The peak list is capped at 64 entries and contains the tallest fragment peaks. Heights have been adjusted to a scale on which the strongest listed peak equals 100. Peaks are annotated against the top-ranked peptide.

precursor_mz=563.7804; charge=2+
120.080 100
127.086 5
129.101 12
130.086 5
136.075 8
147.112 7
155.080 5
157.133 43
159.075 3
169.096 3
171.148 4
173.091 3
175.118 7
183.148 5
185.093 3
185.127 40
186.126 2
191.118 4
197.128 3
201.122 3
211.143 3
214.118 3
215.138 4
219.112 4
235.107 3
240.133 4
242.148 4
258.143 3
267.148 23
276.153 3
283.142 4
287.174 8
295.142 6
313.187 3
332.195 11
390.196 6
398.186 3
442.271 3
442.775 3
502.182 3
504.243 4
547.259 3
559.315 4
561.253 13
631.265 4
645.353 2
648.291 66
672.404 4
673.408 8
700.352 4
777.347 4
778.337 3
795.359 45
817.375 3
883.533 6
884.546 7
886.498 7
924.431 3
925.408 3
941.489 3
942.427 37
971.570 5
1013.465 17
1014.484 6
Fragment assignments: {"F immonium": 120.08, "y(6)": 648.29, "y(7)": 795.36, "a(2)": 157.13, "b(2)": 185.13, "y(8)": 942.43, "internal FF-CO": 267.15, "y(9)": 1013.47, "y(1)-H2O": 129.10, "b(3)": 332.20, "y(1)": 147.11, "internal FF": 295.14, "y(3)": 390.20, "y(1)-NH3": 130.09, "y(6)-NH3": 631.27, "y(7)-H2O": 777.35, "internal AF-CO": 191.12, "internal AF": 219.11, "y(4)": 504.24, "y(7)-NH3": 778.34, "internal FS": 235.11, "y(7)²⁺": 398.19, "y(2)": 276.15, "y(8)-NH3": 925.41, "y(2)-H2O": 258.14}
Top hit: LAFFSGNNEK
Certainty: very strong, 99%
Alternatives: none found
Formula: C51H75N13O16
Precursor mass error: +0.7 ppm
Backbone bonds with an ion: 8 of 9
Protein's organism: Caenorhabditis elegans
Order taken from the database: S5-G6

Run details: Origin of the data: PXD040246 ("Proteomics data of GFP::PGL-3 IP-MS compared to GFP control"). The sample was prepared from Caenorhabditis elegans. The protease used was trypsin. The mass spectrometer used was Orbitrap Exploris 480, with HCD as the fragmentation method.